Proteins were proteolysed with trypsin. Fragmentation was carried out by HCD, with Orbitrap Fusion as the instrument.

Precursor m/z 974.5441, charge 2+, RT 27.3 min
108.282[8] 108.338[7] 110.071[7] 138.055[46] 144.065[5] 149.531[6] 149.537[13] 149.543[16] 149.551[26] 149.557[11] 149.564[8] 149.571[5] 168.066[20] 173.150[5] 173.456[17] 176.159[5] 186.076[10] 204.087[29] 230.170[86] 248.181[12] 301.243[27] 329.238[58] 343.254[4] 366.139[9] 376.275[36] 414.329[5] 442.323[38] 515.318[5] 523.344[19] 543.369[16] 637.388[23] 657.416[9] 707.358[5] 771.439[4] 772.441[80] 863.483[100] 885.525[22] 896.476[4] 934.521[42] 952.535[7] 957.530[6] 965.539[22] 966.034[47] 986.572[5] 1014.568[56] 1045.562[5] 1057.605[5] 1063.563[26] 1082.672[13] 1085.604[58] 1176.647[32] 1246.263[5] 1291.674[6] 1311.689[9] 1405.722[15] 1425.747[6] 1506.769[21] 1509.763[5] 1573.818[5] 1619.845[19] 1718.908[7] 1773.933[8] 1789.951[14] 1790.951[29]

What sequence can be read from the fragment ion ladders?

Neutral precursor mass: 1947.074 Da, from m/z 974.5441 at charge 2+.

y fragments, read from the C-terminus, starting with one water and one proton (19.018):
y1 376.275: +357.257 = K(+229.16)
y2 523.344: +147.069 = F
y3 637.388: +114.044 = N
y5 863.483: +226.095 = a gap consistent with E + P
y6 934.521: +71.038 = A
y7 1063.563: +129.042 = E
y8 1176.647: +113.084 = L/I
y9 1291.674: +115.027 = D
y10 1405.722: +114.048 = N
y11 1506.769: +101.047 = T
y12 1619.845: +113.076 = L/I
Spacing between the final y ion and MH+: 328.24 = V with the terminal +229.16

b fragments, read from the N-terminus, starting with one proton (1.007):
b1 329.238: +328.231 = V with the terminal +229.16
b2 442.323: +113.085 = L/I
b3 543.369: +101.046 = T
b4 657.416: +114.047 = N
b5 772.441: +115.025 = D
b6 885.525: +113.084 = L/I
b7 1014.568: +129.043 = E
b8 1085.604: +71.036 = A
b10 1311.689: +226.085 = a gap consistent with E + P
b11 1425.747: +114.058 = N
From the last b ion to the whole peptide (MH+, less water): 504.32 = a gap consistent with F + K(+229.16)

These singly charged ions give only part of the sequence: [TMT6plex]-VLTNDLEA(226.085 Da)NFK[TMT6plex]. Any L could be I.

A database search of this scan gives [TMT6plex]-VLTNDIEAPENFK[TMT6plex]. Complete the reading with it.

226.085: PE, 226.095 by calculation
The peptide's calculated mass is 1947.072 Da.

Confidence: confident
Peak identities: 230.170 = intact tag, 301.243 = a1+, 329.238 = b1+, 376.275 = y1+, 414.329 = a2+, 442.323 = b2+, 523.344 = y2+, 543.369 = b3+, 637.388 = y3+, 657.416 = b4+, 772.441 = b5+, 863.483 = y5+, 885.525 = b6+, 934.521 = y6+, 965.539 = prec-H2O++, 966.034 = prec-NH3++, 986.572 = a7+, 1014.568 = b7+, 1057.605 = a8+, 1063.563 = y7+, 1085.604 = b8+, 1176.647 = y8+, 1291.674 = y9+, 1311.689 = b10+, 1405.722 = y10+, 1425.747 = b11+, 1506.769 = y11+, 1619.845 = y12+